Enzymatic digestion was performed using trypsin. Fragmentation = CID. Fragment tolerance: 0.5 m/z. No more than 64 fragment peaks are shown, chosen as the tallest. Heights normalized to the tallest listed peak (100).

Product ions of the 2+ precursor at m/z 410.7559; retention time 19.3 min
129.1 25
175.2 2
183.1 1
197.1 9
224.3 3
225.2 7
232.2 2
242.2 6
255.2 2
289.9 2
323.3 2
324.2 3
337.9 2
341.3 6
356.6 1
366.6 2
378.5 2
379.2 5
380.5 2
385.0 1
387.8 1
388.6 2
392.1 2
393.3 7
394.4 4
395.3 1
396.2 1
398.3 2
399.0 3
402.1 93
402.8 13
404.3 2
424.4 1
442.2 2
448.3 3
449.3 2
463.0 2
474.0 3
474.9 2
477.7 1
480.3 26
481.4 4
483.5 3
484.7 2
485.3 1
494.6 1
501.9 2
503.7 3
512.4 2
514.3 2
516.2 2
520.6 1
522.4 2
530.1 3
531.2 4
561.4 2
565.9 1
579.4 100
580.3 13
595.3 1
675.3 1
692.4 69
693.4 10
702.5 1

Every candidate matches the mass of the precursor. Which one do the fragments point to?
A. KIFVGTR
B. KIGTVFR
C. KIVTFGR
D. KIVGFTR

Choose C, KIVTFGR. Matched b and y ions by option: 6 for A, 7 for B, 11 for C and 9 for D.

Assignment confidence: confident, 99%
Fragment annotation:
224.3,b(2)-H2O
225.2,b(2)-NH3
242.2,b(2)
324.2,b(3)-NH3
341.3,b(3)
379.2,y(3)
402.1,prec-H2O++
480.3,y(4)
481.4,y(4) M+1
579.4,y(5)
580.3,y(5) M+1
692.4,y(6)
693.4,y(6) M+1